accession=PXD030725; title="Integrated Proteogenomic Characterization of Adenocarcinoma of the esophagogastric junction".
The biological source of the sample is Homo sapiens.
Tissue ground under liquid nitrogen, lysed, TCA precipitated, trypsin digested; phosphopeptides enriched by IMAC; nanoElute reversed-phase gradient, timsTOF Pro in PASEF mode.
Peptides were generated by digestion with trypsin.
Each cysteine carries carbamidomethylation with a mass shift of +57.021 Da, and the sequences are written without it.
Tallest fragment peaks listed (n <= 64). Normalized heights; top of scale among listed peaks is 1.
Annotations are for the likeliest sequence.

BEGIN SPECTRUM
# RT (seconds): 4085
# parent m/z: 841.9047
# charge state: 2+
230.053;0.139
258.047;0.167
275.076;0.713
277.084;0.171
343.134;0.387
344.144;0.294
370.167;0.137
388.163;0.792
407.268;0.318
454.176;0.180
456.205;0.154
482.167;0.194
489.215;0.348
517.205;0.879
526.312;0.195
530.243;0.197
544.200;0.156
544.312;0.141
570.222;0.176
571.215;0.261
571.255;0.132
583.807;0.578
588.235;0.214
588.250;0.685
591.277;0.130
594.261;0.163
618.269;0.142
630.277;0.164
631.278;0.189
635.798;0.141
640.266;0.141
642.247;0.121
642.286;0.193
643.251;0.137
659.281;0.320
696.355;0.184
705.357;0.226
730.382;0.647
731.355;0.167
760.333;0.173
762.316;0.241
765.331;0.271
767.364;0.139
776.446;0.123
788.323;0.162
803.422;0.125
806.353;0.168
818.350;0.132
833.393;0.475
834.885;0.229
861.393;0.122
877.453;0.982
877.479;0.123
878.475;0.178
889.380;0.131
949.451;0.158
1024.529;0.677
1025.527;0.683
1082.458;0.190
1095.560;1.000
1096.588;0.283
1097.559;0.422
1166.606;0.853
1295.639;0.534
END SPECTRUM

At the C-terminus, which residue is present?
K, lysine.

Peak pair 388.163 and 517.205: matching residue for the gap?
The spacing of 129.042 matches glutamate (E), whose residue mass is 129.043.

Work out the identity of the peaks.
y(3) +FLK = 407.268, y(6) +EGH = 730.382, y(7) +F = 877.453, y(8) +F = 1024.529, y(9) +A = 1095.560, y(10) +A = 1166.606, y(10)++ = 583.807, y(11) +E = 1295.639, b(2) +CN = 275.076, b(3) +L = 388.163, b(4) +E = 517.205, b(5) +A = 588.250, b(6) +A = 659.281, b(7) +F = 806.353, b(9) +FE = 1082.458, y(4)-H2O = 526.312, y(12)-NH3++ = 696.355, b(5)-NH3 = 571.215, b(6)-NH3 = 642.247, b(13)-NH3++ = 760.333, a(4) = 489.215, prec-NH3++ = 833.393, y(8) 13C = 1025.527

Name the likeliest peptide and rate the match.
CNLEAAFFEGHFLK
Assignment confidence: 99%